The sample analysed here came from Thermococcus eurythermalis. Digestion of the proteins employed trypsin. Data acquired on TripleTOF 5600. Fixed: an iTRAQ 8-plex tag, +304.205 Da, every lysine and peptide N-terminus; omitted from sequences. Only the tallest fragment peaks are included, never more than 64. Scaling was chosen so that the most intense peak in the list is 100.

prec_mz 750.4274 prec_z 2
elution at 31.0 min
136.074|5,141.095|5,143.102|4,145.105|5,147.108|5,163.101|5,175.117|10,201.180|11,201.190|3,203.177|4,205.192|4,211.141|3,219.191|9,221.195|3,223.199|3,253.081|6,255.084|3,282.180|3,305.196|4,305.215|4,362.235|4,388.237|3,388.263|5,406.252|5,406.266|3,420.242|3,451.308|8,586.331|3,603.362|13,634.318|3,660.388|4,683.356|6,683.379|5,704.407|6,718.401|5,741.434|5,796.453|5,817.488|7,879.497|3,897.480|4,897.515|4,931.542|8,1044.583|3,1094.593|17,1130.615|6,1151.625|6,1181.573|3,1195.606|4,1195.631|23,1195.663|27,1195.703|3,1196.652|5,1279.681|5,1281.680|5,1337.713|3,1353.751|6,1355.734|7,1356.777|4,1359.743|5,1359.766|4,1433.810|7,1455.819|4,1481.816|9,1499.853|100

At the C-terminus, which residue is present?
Arginine [R].

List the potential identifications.
TYNITPLAFR (confidence 0.99)

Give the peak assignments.
136.074 -> immonium Y, 175.117 -> y1, 282.180 -> internal-PLA, 305.215 -> tag ion, 406.266 -> b1, 586.331 -> y5-NH3, 603.362 -> y5, 683.356 -> b3, 704.407 -> y6, 741.434 -> prec-H2O^2+, 796.453 -> b4, 817.488 -> y7, 879.497 -> b5-H2O, 897.515 -> b5, 931.542 -> y8, 1094.593 -> y9, 1499.853 -> prec

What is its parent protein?
UspA domain-containing protein (TEU_07115, A0A097QUG0), residues 160 to 169.

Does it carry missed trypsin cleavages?
No, none.

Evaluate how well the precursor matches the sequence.
The error is -3.2 ppm, given a calculated m/z of 750.4298.